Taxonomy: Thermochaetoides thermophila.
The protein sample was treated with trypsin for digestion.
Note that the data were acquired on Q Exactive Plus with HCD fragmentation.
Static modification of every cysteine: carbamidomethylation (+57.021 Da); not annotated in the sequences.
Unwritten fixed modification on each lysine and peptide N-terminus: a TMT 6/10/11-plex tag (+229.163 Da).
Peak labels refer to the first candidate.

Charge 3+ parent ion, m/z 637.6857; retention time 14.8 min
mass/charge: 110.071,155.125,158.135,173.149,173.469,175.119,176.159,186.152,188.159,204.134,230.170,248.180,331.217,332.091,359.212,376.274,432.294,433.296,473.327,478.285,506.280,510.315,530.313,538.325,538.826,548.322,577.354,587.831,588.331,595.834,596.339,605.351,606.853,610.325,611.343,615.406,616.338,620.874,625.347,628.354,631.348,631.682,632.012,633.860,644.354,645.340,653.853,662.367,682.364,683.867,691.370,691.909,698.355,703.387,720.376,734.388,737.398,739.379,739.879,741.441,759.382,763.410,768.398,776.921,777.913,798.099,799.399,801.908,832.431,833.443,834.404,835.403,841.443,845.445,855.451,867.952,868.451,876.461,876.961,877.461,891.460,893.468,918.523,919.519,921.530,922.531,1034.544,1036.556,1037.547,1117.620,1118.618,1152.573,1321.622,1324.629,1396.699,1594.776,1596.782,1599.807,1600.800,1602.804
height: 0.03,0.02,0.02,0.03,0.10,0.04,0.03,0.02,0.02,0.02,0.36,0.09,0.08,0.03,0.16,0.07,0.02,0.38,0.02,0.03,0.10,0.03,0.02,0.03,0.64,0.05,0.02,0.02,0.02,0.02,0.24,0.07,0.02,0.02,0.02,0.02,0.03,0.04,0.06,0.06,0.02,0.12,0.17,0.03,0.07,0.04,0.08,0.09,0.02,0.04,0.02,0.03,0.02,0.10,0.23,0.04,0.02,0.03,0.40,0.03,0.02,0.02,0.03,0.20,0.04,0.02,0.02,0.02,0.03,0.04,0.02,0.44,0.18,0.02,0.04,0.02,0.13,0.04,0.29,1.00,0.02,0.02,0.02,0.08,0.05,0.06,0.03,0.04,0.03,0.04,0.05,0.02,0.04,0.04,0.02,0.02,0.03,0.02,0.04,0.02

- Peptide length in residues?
  11 amino acid residues.

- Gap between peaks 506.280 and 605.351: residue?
  The match is valine (V): gap 99.071, residue mass 99.068.

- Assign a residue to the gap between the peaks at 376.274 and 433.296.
  The interval measures 57.022 and matches glycine (G), residue mass 57.021.

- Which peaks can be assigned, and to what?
  y1 +K at 376.27, y2 +G at 433.30, y3 +D at 548.32, y4 +N at 662.37, y5++ +K at 510.32, y6++ +G at 538.83, y7++ +D at 596.34, y8++ +D at 653.85, y9++ +V at 703.39, y10++ +F at 776.92, b1 +E at 359.21, b2 +F at 506.28, b3 +V at 605.35, b4 +D at 720.38, b5 +D at 835.40, b7++ +GK at 625.35, b8++ +N at 682.36, b9++ +D at 739.88, y3-H2O at 530.31, y4-H2O at 644.35, y4-NH3 at 645.34, y7-NH3++ at 587.83, b7-H2O++ at 616.34, b10-H2O++ at 759.38, a1 at 331.22, a2 at 478.29, a3 at 577.35, precursor-H2O+++ at 631.68, precursor-NH3+++ at 632.01, intact tag at 230.17, y7-NH3++ isotope at 588.33

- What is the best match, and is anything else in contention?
  EFVDDGKNDGK
ID confidence: near certain, 99%